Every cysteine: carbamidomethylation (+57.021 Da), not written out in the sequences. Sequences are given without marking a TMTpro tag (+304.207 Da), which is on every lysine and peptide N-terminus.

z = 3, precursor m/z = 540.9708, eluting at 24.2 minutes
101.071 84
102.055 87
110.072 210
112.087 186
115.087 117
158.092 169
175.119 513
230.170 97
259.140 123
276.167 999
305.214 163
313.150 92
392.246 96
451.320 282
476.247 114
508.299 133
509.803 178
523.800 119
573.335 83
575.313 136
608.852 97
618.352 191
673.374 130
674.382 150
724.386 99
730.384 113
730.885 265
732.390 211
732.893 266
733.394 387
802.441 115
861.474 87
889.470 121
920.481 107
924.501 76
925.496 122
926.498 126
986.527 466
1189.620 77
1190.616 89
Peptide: SSRPSQVVAETR (very high, 99%)
Mods: only the fixed ones
Calculated monoisotopic mass: 1619.8916 Da
Explained intensity: 58%
Protein: Elongation factor 2 (EEF2, P13639)
Protein positions: 828-839
Taxon: Homo sapiens
Peptide ends: one end was not made by the enzyme
Order taken from the database: S2-R3
Labelled peaks:
101.071: imm Q
102.055: imm E
112.087: imm R-NH3
158.092: y1-NH3
175.119: y1
259.140: y2-NH3
276.167: y2
305.214: whole tag
313.150: int(PSQ)
392.246: b1
476.247: y4
523.800: b7^2+
573.335: b8^2+
575.313: y5
608.852: b9^2+
618.352: b3-NH3
673.374: b10^2+
674.382: y6
802.441: y7
889.470: y8
986.527: y9

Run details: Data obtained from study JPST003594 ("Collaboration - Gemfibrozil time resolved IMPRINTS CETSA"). In terms of species, the sample is from Homo sapiens. Time-resolved IMPRINTS-CETSA (thermal shift proteomics) study of PC3 prostate cancer cells treated with 1 mM gemfibrozil, to find proteins whose thermal stability changes over time after treatment. DMSO control and four treatment times (30 min, 2 h, 6 h, 12 h) in three biological replicates were TMT16-multiplexed per heating temperature and fractionated before LC-MS. Recorded for this sample: strain: PC3; fraction: 5. Proteolysis was carried out with trypsin. Instrument: Q Exactive; fragmentation: HCD.